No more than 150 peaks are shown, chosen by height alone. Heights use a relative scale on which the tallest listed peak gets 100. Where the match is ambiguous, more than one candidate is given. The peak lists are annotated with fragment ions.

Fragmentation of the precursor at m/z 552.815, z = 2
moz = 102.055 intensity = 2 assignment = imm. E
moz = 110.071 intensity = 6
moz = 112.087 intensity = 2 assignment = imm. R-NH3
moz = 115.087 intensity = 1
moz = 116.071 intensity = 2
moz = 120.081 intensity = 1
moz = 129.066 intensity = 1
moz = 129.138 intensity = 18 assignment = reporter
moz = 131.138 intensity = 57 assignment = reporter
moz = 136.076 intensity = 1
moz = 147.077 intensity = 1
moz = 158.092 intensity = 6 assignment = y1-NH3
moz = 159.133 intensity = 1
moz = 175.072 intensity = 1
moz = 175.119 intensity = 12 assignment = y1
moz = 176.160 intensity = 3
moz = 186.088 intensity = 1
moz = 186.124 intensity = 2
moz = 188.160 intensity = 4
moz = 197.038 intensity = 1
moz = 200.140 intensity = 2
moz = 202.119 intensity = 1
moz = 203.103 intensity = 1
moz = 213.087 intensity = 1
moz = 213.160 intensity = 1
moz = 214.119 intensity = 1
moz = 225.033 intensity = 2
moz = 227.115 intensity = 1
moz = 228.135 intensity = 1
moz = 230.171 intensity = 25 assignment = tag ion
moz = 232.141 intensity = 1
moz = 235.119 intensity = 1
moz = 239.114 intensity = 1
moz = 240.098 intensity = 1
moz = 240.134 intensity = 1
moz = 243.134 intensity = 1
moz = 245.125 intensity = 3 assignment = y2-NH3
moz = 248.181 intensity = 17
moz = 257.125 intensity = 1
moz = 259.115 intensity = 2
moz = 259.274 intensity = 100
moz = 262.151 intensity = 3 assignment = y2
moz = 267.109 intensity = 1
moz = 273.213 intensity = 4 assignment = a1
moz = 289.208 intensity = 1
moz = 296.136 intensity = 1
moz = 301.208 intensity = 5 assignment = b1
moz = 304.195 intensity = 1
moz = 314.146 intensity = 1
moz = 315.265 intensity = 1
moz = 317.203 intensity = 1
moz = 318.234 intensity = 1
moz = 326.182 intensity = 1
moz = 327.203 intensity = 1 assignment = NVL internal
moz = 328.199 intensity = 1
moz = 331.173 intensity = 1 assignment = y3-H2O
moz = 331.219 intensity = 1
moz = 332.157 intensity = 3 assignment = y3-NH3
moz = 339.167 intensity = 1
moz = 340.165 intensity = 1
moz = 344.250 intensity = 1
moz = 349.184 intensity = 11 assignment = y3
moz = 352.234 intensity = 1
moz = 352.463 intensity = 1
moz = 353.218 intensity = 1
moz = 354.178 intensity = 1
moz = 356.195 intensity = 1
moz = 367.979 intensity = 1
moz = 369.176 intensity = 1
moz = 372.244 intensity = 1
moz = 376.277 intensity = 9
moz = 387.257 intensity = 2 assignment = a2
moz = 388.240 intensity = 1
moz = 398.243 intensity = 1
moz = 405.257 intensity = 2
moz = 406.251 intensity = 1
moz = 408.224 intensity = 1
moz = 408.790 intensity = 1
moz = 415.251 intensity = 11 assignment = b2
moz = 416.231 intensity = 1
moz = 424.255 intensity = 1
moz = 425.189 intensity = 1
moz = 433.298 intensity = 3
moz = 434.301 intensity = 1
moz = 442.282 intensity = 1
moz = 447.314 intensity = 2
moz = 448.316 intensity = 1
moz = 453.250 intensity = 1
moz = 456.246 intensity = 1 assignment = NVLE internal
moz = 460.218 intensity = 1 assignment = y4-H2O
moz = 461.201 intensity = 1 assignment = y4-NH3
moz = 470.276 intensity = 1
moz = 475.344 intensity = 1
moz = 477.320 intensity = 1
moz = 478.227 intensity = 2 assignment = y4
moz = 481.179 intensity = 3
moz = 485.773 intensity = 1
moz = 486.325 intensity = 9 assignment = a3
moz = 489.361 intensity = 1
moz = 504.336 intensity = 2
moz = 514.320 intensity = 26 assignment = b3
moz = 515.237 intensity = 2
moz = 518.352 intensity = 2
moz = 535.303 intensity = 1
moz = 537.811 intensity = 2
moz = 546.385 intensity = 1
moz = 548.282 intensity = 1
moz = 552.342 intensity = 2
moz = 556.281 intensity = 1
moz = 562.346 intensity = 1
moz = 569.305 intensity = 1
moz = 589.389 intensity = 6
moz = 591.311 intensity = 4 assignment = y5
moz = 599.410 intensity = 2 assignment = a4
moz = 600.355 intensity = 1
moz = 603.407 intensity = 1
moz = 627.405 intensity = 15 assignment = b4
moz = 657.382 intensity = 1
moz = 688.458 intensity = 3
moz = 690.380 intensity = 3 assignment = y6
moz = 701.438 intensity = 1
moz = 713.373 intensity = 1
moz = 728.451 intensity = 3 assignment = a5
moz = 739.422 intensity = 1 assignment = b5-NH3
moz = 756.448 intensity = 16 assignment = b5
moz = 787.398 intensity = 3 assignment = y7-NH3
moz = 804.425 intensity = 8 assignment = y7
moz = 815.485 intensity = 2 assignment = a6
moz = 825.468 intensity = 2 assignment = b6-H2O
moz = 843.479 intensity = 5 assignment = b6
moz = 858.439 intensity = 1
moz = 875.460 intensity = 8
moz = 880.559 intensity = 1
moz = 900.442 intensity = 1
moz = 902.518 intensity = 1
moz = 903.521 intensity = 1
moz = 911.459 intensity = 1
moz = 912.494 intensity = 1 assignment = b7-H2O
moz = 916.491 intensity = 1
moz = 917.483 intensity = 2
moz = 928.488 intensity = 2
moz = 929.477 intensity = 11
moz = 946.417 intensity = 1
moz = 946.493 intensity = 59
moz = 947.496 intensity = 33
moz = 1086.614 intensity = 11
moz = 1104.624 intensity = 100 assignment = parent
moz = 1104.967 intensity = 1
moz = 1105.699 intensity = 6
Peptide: [TMT6plex]-ANVLESSR
Match probability: 99%
Modified residues: a TMT 6/10/11-plex tag on the N-terminus
Molecular formula: C43[13C]4H82N13[15N]O16
Explained intensity: 50%
Cleavages seen: 7 of 7
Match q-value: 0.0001
Organism: Bacillus subtilis
Precursor neutral mass: 1103.615 Da

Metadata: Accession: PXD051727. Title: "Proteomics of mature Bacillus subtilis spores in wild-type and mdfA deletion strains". The specimen is from Bacillus subtilis PY79. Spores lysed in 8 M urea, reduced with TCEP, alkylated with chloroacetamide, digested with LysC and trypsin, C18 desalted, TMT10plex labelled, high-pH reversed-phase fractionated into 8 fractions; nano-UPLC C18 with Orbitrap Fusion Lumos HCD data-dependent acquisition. The digest was prepared with trypsin.